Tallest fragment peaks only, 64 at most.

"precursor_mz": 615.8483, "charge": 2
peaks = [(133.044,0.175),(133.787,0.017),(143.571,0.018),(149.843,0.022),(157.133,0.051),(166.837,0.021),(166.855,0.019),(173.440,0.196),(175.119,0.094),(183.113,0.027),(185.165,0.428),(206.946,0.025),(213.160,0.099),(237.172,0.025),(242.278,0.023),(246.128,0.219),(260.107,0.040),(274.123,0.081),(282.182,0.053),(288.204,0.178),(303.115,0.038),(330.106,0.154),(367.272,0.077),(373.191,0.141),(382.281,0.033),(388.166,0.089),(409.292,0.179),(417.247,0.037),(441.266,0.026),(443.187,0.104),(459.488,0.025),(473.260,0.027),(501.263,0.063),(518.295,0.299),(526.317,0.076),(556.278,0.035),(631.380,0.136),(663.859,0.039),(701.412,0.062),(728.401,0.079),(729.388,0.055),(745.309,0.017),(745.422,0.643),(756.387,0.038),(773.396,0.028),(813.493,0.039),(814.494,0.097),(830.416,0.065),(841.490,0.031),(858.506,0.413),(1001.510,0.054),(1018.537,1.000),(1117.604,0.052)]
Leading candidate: LVC[Carbamidomethyl]LNITEIR - 99%
Mods: carbamidomethylation on C3
Formula: C53H95N15O16S
Calculated mass: 1229.6802 Da
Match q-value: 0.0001
From protein: Kinesin-like protein KIF27 (Kif27, Q7M6Z4)
Species: Mus musculus
Observed mass: 1229.682 Da
Order taken from the database: none
Interpreted peaks:
- y8, 1018.54
- y6, 745.42
- a2, 185.17
- y7, 858.51
- y4, 518.30
- internal-C[Carbamidomethyl]L-CO, 246.13
- y2, 288.20
- immonium C(cam), 133.04
- b3, 373.19
- y5, 631.38
- b2, 213.16
- y1, 175.12
- internal-C[Carbamidomethyl]LN, 388.17
- internal-C[Carbamidomethyl]L, 274.12
- y6-NH3, 728.40
- y4-NH3, 501.26
- y8-NH3, 1001.51
- y9, 1117.60
- internal-VC[Carbamidomethyl], 260.11
- y3, 417.25

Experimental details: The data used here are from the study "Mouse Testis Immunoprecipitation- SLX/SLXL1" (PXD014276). Sample source (organism): Mus musculus. Sample conditions: material: testis lysate; treatment: SLX/SLXL1 antibody immunoprecipitation. The enzyme used for digestion was trypsin. Fragmentation method: HCD.